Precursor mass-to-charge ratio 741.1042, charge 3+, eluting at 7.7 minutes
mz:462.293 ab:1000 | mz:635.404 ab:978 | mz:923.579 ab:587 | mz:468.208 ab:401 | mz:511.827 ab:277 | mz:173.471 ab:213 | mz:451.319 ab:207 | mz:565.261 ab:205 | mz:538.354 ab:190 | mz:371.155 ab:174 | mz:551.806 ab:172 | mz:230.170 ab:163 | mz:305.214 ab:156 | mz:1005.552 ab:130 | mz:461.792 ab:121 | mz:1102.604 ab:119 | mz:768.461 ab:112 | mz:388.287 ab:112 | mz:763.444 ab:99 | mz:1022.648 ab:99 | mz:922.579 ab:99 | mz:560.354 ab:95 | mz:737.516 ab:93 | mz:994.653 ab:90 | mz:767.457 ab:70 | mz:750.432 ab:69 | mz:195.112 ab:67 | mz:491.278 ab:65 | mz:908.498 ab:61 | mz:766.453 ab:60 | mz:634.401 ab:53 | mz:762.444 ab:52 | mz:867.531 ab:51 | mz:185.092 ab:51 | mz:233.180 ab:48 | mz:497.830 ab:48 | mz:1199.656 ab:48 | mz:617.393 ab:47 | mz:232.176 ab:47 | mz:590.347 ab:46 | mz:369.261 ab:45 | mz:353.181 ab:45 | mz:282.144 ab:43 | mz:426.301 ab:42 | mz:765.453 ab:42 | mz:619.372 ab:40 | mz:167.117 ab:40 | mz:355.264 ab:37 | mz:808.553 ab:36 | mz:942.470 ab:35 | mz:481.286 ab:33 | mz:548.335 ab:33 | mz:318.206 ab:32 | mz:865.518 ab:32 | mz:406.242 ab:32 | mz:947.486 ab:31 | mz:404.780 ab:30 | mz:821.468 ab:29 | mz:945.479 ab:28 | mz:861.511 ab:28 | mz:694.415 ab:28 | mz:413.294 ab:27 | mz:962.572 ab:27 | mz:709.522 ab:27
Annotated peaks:
167.117 → int PP-CO
185.092 → int PS
195.112 → int PP
282.144 → int PPS
305.214 → cleaved tag
318.206 → y3(2+)
353.181 → int PPSA
369.261 → b1(2+)
371.155 → int PSAD
404.780 → b2(2+)
451.319 → y1
462.293 → b3(2+)
468.208 → int PPSAD
511.827 → b4(2+)
538.354 → y2
551.806 → y8(2+)
560.354 → b5(2+)
565.261 → int PPPSAD
617.393 → y3-H2O
635.404 → y3
709.522 → a1
737.516 → b1
750.432 → y4
808.553 → b2
821.468 → y5
908.498 → y6
923.579 → b3
994.653 → a4
1005.552 → y7
1022.648 → b4
1102.604 → y8
1199.656 → y9
Likeliest peptide: (+304.21)-K(+304.21)ADVPPPSADPSK(+304.21)
Chance of being right: 0.99
Alternatives: none
Calculated monoisotopic mass: 2220.2882 Da; Precursor error: +1.2 ppm; Intensity explained: 74%; Bonds covered: 12 of 12; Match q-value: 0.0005; Species: Saccharomyces cerevisiae; Stretches of unproven order: none

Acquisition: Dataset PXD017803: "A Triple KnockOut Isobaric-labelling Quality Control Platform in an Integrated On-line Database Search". organism=Saccharomyces cerevisiae. Protease used: trypsin. The spectra were recorded with HCD fragmentation.